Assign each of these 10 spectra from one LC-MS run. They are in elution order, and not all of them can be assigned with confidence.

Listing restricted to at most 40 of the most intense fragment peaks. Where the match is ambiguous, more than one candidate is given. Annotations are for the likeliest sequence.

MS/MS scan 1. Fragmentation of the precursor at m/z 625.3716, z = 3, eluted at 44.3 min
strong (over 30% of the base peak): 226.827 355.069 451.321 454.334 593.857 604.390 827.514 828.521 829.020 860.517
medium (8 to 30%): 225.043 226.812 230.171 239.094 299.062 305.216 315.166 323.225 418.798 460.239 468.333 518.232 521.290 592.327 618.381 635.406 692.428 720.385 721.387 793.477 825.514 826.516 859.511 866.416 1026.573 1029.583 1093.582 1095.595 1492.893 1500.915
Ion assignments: none made
Best match: unassigned
Neutral mass: 1873.093 Da

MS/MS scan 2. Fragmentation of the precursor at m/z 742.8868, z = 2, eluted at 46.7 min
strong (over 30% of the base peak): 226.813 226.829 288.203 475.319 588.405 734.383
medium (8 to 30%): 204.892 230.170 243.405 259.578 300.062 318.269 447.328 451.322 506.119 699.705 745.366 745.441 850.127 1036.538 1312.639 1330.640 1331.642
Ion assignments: none made
Best match: none found
Neutral mass: 1483.759 Da

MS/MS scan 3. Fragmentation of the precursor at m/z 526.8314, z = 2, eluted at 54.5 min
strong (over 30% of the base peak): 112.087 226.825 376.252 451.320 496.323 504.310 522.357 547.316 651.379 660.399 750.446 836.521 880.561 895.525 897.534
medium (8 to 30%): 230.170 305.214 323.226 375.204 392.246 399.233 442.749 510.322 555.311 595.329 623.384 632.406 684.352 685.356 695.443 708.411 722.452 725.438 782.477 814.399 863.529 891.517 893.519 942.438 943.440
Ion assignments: none made
Best match: unidentified
Neutral mass: 1051.648 Da

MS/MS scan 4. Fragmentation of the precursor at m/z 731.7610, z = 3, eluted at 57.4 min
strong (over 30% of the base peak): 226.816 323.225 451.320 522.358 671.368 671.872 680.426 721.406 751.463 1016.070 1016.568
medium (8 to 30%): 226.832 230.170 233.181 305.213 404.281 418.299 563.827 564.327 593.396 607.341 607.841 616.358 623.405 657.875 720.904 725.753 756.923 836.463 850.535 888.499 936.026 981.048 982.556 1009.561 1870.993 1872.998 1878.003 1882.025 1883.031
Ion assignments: none made
Best match: none found
Neutral mass: 2192.261 Da

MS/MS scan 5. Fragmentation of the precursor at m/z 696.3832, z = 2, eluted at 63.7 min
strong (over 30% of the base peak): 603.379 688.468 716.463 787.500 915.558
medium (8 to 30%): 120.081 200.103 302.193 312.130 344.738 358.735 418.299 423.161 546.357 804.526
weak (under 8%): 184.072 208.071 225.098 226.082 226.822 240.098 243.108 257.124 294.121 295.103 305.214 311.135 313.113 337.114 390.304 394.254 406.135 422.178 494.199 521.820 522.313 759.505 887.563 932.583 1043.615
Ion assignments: none made
Best match: no reliable match
Neutral mass: 1390.752 Da

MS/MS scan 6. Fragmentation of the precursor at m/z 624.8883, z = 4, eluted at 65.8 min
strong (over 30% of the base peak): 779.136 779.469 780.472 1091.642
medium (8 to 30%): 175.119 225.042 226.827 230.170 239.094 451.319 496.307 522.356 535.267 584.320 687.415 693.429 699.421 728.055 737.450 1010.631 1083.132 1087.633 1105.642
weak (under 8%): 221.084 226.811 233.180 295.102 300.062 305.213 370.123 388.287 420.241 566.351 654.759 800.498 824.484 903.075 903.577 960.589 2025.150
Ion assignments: 175.12 -> y(1); 687.42 -> y(6); 800.50 -> y(7); 1010.63 -> y(9); 654.76 -> y(12)+++; 420.24 -> b(1); 535.27 -> b(2); 496.31 -> b(5)+++; 566.35 -> b(7)+++; 699.42 -> b(11)+++; 305.21 -> tag ion
Best match: [TMTpro]-DDSK[TMTpro]K[TMTpro]PLIASQLIR
Probability correct: 85%
Runners-up: none
Monoisotopic mass: 2495.5257 Da
Explained intensity: 20%
Cleavages seen: 7 of 13
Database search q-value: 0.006
Neutral mass: 2495.524 Da

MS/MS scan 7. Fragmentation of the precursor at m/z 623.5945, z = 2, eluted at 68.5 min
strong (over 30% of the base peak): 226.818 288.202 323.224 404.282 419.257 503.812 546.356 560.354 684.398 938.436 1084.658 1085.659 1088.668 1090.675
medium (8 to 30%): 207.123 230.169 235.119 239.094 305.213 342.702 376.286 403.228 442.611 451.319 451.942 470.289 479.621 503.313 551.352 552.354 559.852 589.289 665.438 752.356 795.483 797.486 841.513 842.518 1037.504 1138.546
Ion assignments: none made
Best match: unassigned
Neutral mass: 1245.174 Da

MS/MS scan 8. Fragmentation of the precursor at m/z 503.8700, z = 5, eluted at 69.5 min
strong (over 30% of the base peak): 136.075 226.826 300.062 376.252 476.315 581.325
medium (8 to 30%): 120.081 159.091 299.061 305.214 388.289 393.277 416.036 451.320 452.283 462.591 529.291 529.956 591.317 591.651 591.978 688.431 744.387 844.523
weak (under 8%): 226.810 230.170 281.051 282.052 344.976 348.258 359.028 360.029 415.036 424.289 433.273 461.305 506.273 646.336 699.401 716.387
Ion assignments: none made
Best match: unidentified
Neutral mass: 2514.314 Da

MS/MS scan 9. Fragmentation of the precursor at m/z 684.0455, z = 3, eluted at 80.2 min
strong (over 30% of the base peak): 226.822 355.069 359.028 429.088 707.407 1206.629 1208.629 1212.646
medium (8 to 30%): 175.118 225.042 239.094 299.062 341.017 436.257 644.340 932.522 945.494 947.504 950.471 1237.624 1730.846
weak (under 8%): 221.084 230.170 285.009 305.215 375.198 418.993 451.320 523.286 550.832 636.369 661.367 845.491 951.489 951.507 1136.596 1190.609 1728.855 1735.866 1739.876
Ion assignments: 175.12 -> y(1); 375.20 -> y(3); 950.47 -> y(7); 550.83 -> b(4)++; 305.22 -> tag ion
Best match: [TMTpro]-FK[TMTpro]TDWFLEAER
Probability correct: 50%
Runners-up: none
Neutral mass: 2049.115 Da

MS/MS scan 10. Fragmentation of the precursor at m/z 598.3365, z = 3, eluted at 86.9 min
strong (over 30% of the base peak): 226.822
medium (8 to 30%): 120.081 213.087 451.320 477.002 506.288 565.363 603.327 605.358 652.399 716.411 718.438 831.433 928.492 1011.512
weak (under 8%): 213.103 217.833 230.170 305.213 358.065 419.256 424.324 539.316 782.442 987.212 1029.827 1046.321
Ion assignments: 603.33 -> y(5); 716.41 -> y(6); 831.43 -> y(7); 928.49 -> y(8); 419.26 -> b(1); 506.29 -> b(2); 605.36 -> b(3); 718.44 -> b(4); 120.08 -> Imm-F; 305.21 -> tag ion
Best match: [TMTpro]-NSVLFPDISMPLR
Probability correct: 99%
Runners-up: none
Monoisotopic mass: 1791.9878 Da
Explained intensity: 41%
Cleavages seen: 8 of 12
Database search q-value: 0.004
Neutral mass: 1791.988 Da

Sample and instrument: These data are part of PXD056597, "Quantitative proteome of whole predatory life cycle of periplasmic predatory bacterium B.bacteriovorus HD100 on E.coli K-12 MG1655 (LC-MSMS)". Organism: Bdellovibrio bacteriovorus HD100. Experimental condition: strain: HD100 and K-12 MG1655; material: cell pellet; genotype: wild type; medium: Ca/HEPES buffer. The digestion used trypsin. The mass spectrometer was Orbitrap Fusion Lumos.